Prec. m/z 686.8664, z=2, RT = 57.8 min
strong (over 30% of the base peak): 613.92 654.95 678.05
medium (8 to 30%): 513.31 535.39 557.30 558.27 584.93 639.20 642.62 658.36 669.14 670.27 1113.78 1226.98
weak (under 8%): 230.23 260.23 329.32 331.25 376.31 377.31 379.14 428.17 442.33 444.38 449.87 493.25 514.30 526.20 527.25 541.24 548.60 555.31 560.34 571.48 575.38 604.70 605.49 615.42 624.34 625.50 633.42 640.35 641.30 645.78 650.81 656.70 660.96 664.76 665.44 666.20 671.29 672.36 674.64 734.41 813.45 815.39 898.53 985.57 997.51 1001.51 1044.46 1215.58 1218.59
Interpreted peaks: y2 260.23, y7 815.39, b1 331.25, b2 444.38, b3 558.27, b6 898.53, b7 985.57, b8 1113.78, b9 1226.98, b3-NH3 541.24, a4 658.36, p-H2O++ 678.05
First choice: [TMT6plex]-TLNQPDSQLQ
P(correct): 99%
Elemental formula: C55[13C]4H98N15[15N]O21; Monoisotopic mass: 1371.7197 Da; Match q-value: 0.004; Neutral mass: 1371.718 Da; Residues the ladder does not order: Q4-D6

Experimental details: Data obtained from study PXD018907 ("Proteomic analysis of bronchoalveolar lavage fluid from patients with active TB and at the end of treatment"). Origin (species): Homo sapiens. Exploratory study of the host proteome in bronchoalveolar lavage fluid supernatant from tuberculosis patients, comparing active pretreatment TB cases with clinically cured patients at the end of standard 6-month therapy (one of whom later relapsed). All ten patient samples were multiplexed in a single TMT 10-plex set and fractionated into 10 fractions before LC-MS. Conditions of this sample: material: bronchoalveolar lavage fluid supernatant; mixed groups: active TB pretreatment and end of treatment in one TMT set; extract: albumin and IgG depleted, C18 StageTip fractionated peptides; fraction: fraction 2. Proteins were digested with trypsin. Precursors were fragmented using CID; instrument: Orbitrap Fusion Lumos. Fragments were measured at unit resolution, so match them within 0.5 m/z.